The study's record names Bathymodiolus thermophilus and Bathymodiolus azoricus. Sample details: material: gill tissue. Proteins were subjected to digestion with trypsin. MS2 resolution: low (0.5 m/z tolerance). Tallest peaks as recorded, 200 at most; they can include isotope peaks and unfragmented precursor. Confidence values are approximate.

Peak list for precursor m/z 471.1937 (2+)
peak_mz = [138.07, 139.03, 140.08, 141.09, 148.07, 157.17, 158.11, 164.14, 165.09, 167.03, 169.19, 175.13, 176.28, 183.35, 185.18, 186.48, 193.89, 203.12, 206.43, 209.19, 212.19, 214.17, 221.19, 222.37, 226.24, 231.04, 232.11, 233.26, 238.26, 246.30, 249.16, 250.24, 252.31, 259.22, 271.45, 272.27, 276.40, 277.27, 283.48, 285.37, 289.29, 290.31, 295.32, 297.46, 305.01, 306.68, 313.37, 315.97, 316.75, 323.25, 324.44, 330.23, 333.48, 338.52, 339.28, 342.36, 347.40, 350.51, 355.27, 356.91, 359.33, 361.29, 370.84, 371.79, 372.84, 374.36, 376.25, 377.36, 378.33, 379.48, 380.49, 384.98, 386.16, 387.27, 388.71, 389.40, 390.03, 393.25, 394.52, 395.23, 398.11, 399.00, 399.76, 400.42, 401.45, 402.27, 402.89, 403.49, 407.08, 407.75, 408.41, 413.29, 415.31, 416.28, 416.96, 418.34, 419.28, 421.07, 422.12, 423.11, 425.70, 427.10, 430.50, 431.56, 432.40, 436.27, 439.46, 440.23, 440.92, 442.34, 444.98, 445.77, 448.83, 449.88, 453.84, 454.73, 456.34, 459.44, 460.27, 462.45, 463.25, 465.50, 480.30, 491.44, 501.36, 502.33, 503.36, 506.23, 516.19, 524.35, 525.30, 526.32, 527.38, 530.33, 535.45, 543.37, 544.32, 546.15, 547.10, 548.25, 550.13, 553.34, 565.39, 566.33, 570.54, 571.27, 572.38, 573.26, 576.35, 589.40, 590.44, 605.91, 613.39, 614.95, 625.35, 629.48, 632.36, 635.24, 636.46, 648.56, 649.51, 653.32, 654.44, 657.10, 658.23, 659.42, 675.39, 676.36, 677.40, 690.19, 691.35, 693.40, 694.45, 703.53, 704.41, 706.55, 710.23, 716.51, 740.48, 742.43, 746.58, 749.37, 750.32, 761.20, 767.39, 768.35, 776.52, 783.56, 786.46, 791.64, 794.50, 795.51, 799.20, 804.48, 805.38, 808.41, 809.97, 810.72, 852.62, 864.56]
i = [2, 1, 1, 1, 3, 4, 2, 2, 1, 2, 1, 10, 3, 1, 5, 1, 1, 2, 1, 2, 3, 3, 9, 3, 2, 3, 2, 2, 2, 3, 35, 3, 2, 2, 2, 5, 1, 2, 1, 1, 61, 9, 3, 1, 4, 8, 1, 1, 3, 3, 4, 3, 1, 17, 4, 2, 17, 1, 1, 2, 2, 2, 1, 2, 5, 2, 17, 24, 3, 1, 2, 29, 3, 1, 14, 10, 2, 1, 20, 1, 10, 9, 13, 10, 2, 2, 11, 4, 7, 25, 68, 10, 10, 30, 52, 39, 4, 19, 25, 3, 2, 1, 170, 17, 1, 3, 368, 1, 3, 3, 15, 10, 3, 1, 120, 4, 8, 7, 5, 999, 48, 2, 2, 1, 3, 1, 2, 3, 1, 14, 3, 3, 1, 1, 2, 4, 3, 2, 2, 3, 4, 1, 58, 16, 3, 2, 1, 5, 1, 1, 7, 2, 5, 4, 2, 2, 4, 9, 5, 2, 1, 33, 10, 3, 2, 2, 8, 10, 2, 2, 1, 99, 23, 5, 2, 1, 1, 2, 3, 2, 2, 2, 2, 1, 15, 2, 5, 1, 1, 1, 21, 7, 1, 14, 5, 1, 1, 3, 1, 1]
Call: M(ox)TQM(ox)ENR (confidence 99%)
Modifications: oxidation on M1 and oxidation on M4
Precursor mass error: -1.5 ppm
Matched intensity: 47%
Precursor neutral mass: 940.373 Da
Residues whose order the peaks leave open: N6-R7
Interpreted peaks:
249.16	b2+
289.29	y2+
377.36	b3+
378.33	b3+ 13C
418.34	y3+
419.28	y3+ 13C
462.45	precursor-H2O++
565.39	y4+
566.33	y4+ 13C
653.32	b5+
654.44	b5+ 13C
693.40	y5+
694.45	y5+ 13C
794.50	y6+
795.51	y6+ 13C